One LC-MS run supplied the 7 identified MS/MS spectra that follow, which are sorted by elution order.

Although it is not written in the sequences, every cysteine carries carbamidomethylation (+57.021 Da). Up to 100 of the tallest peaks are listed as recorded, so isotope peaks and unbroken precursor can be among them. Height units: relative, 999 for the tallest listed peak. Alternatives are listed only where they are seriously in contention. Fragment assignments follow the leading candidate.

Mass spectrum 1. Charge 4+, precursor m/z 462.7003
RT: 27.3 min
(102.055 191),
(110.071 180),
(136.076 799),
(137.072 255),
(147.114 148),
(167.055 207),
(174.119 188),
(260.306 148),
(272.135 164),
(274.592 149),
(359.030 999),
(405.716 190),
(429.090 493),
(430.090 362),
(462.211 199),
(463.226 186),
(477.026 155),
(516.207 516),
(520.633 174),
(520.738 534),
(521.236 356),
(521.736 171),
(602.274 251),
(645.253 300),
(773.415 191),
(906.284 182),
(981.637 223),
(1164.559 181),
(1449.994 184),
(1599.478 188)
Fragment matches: 147.114 [y1], 405.716 [y7^2], 520.738 [y9^2], 602.274 [y10^2], 272.135 [b2], 516.207 [b4], 645.253 [b5], 102.055 [E immonium], 110.071 [H immonium], 136.076 [Y immonium], 521.236 [y9^2 M+1], 521.736 [y9^2 M+2]
Likeliest peptide: RDEDEYDDERPHGSK
Estimated confidence: very likely
Next best: none
Precursor neutral mass: 1846.772 Da; Residues whose order the peaks leave open: R1-D2, E3-D4, E9-S14

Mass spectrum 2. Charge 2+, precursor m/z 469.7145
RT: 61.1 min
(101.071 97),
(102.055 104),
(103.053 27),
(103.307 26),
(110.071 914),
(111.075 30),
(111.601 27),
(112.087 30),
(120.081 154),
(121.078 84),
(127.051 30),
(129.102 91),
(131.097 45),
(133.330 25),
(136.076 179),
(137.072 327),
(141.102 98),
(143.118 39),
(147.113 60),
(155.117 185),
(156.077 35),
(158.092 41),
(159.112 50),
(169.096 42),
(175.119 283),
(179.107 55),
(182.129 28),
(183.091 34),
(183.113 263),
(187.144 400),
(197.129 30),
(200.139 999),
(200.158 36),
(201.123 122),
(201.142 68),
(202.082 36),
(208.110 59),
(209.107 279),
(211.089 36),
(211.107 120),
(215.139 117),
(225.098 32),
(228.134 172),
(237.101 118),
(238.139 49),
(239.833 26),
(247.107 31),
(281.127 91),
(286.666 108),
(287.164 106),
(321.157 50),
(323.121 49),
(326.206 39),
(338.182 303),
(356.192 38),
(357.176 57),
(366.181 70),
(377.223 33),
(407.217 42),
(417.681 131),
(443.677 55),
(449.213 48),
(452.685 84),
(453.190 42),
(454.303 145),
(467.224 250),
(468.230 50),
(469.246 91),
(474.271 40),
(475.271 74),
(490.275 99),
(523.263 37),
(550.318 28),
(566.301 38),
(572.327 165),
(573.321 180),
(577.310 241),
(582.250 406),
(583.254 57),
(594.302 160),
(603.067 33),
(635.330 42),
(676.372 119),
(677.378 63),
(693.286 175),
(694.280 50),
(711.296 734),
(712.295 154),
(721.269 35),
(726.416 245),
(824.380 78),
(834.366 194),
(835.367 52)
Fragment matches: 175.119 [y1], 338.182 [y2], 467.224 [y3], 582.250 [y4], 711.296 [y5], 824.380 [y6], 228.134 [b2], 357.176 [b3], 158.092 [y1-NH3], 321.157 [y2-NH3], 449.213 [y3-H2O], 693.286 [y5-H2O], 211.107 [b2-NH3], 200.139 [a2], 102.055 [E immonium], 112.087 [R-NH3 immonium], 136.076 [Y immonium], 201.142 [a2 M+1], 468.230 [y3 M+1], 583.254 [y4 M+1], 712.295 [y5 M+1]
Likeliest peptide: NLEDEYR
Estimated confidence: near certain
Next best: none
Precursor neutral mass: 937.414 Da; Residues whose order the peaks leave open: none
Likely interfering peptide: HSNLAAHVSPAFR (3+, m/z 469.58): 225.098 [b2], 490.275 [y4], 523.263 [b5], 577.310 [y5], 594.302 [b6], 676.372 [y6]

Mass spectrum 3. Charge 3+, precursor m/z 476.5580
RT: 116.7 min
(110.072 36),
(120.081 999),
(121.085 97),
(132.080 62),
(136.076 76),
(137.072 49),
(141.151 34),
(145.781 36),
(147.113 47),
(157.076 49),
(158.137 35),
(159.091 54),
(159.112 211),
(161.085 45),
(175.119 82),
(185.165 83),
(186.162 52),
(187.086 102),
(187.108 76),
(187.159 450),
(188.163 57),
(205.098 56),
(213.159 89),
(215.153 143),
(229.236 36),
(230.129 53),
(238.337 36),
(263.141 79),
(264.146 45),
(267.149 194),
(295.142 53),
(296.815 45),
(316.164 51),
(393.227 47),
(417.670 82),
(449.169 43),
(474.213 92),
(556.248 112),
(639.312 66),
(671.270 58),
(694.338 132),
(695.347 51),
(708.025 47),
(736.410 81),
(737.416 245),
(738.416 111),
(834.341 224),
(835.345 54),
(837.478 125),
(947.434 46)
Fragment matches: 175.119 [y1], 556.248 [y4], 671.270 [y5], 834.341 [y6], 417.670 [y6^2], 947.434 [y7], 474.213 [y7^2], 295.142 [b2], 267.149 [a2], 159.112 [int(SV-CO)], 185.165 [int(VI-CO)], 187.108 [int(SV)], 213.159 [int(VI)], 110.072 [H immonium], 120.081 [F immonium], 136.076 [Y immonium], 121.085 [F immonium M+1], 835.345 [y6 M+1]
Likeliest peptide: FFSVIYDHEDR
Estimated confidence: near certain
Next best: none
Precursor neutral mass: 1426.652 Da; Residues whose order the peaks leave open: S3-V4, H8-D10

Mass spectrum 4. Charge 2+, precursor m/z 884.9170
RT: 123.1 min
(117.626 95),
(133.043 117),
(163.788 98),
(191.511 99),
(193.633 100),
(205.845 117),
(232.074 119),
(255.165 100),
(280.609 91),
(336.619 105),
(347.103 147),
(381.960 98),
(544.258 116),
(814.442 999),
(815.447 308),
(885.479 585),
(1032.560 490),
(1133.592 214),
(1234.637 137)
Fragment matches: 814.442 [y8], 1032.560 [y10], 1133.592 [y11], 1234.637 [y12], 232.074 [int(CA)], 347.103 [int(CAD)], 133.043 [C(cam) immonium], 815.447 [y8 M+1]
Likeliest peptide: STCADTTFAPGEGVSLR
Estimated confidence: very likely
Next best: none
Precursor neutral mass: 1767.819 Da; Residues whose order the peaks leave open: S1-D5, F8-A9, P10-R17

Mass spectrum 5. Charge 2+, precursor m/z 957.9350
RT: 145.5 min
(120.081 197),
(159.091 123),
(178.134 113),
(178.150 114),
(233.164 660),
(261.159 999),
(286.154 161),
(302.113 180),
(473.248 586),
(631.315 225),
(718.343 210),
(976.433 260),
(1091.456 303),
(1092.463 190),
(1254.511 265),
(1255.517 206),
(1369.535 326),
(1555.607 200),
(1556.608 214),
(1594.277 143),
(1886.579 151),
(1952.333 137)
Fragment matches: 473.248 [y4], 631.315 [y6], 718.343 [y7], 976.433 [y9], 1091.456 [y10], 1254.511 [y11], 1369.535 [y12], 1555.607 [y13], 261.159 [b2], 233.164 [a2], 286.154 [int(VW)], 302.113 [int(WD)], 120.081 [F immonium], 159.091 [W immonium], 1092.463 [y10 M+1], 1255.517 [y11 M+1], 1556.608 [y13 M+1]
Likeliest peptide: IFVWDYDEESGTPSNR
Estimated confidence: near certain
Next best: none
Precursor neutral mass: 1913.855 Da; Residues whose order the peaks leave open: I1-F2, G11-T12, P13-R16

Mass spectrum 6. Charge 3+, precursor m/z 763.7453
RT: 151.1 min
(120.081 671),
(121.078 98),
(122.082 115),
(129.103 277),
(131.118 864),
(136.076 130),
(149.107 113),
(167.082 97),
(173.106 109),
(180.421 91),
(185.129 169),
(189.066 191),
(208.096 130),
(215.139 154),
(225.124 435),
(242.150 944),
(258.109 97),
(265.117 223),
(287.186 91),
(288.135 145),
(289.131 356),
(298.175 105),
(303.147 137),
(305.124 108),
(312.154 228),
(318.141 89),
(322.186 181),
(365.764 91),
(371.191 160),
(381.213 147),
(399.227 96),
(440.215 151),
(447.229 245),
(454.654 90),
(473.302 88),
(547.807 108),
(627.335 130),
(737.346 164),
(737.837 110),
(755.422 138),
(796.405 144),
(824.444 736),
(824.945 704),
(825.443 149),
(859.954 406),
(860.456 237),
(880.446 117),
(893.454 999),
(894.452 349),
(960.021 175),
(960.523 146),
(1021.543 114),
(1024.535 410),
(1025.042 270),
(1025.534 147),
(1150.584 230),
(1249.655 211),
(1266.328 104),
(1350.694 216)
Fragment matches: 322.186 [y2], 796.405 [y6], 893.454 [y7], 447.229 [y7^2], 1021.543 [y8], 1150.584 [y9], 1249.655 [y10], 1350.694 [y11], 824.444 [y14^2], 859.954 [y15^2], 960.021 [y17^2], 1024.535 [y18^2], 242.150 [b2], 371.191 [b3], 225.124 [b2-NH3], 440.215 [b4-H2O], 185.129 [int(LA)], 215.139 [int(LT)], 258.109 [int(QE)], 298.175 [int(PSL)], 627.335 [int(PSLTVE)], 120.081 [F immonium], 824.945 [y14^2 M+1], 825.443 [y14^2 M+2], 860.456 [y15^2 M+1], 894.452 [y7 M+1], 960.523 [y17^2 M+1], 1025.042 [y18^2 M+1]
Likeliest peptide: LQESLAPSLTVEKPPTFEFR
Estimated confidence: near certain
Next best: none
Precursor neutral mass: 2288.214 Da; Residues whose order the peaks leave open: L1-Q2, S4-L5, P7-L9, P15-E18, F19-R20

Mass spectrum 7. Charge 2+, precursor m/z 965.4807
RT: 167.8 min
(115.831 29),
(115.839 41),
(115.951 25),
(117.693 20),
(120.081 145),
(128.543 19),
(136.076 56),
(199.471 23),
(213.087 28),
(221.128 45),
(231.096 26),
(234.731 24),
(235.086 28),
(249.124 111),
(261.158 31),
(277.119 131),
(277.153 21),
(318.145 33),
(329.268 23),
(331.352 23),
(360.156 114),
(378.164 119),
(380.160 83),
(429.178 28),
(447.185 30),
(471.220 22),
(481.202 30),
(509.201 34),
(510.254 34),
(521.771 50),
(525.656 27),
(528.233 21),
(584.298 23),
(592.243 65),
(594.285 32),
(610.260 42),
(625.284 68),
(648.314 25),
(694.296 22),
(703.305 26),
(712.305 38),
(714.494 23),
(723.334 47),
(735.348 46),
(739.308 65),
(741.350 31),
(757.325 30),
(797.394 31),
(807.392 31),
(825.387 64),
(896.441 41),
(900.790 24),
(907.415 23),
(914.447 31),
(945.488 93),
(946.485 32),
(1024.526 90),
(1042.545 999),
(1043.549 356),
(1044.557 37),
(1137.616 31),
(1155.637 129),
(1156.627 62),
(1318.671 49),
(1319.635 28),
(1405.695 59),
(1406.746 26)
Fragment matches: 648.314 [y6], 735.348 [y7], 945.488 [y9], 1042.545 [y10], 521.771 [y10^2], 1155.637 [y11], 1318.671 [y12], 1405.695 [y13], 277.119 [b2], 378.164 [b3], 1024.526 [y10-H2O], 1137.616 [y11-H2O], 360.156 [b3-H2O], 757.325 [b6-H2O], 249.124 [a2], 213.087 [int(ET-H2O)], 231.096 [int(ET)], 277.153 [int(YL)], 510.254 [int(PPLSD)], 625.284 [int(PPLSDD)], 120.081 [F immonium], 136.076 [Y immonium], 946.485 [y9 M+1], 1043.549 [y10 M+1], 1044.557 [y10 M+2]
Likeliest peptide: FETFSYLPPLSDDSIAK
Estimated confidence: near certain
Next best: none
Precursor neutral mass: 1928.947 Da; Residues whose order the peaks leave open: F1-E2, P9-L10, D12-K17

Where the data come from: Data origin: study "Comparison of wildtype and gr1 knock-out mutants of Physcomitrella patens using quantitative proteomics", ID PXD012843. This one is from Physcomitrium patens. Proteins were digested with trypsin. MS/MS on Q Exactive, fragmentation by HCD.